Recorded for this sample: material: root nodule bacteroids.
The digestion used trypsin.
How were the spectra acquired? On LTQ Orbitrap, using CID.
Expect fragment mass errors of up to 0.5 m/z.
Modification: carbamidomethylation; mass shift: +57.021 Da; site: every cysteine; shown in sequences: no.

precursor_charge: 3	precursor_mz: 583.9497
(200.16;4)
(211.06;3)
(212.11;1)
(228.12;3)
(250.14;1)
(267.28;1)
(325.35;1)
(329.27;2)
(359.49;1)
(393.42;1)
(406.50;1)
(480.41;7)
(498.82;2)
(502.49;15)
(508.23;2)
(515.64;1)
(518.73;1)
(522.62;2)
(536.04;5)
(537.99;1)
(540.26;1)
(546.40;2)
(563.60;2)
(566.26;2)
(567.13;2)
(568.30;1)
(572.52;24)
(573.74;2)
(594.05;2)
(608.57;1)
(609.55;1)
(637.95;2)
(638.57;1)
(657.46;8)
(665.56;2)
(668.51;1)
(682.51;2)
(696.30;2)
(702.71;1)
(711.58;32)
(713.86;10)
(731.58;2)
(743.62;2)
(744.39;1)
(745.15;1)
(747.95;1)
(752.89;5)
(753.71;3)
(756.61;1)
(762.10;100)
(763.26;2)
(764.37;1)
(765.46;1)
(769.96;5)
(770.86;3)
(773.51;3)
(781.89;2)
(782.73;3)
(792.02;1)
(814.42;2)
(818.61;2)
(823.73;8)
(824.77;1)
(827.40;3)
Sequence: NLTFSLDMENHIMGK
Probability correct: 0.99
Mods: none | Elemental formula: C75H120N20O24S2 | Theoretical neutral mass: 1748.8226 Da | Precursor error: +2.7 ppm | Explained intensity: 54% | Cleavages seen: 4 of 14 | From protein: Choline ABC transporter substrate-binding protein (HB770_18000, A0A2L1D256) | Residues: 255-269 | Precursor neutral mass: 1748.827 Da
Fragment annotation: a(2)+ at 200.16 | b(2)-NH3+ at 211.06 | b(2)+ at 228.12 | b(3)+ at 329.27 | y(8)++ at 480.41 | y(13)-H2O+++ at 502.49 | y(11)++ at 637.95 | y(12)++ at 711.58 | y(13)++ at 762.10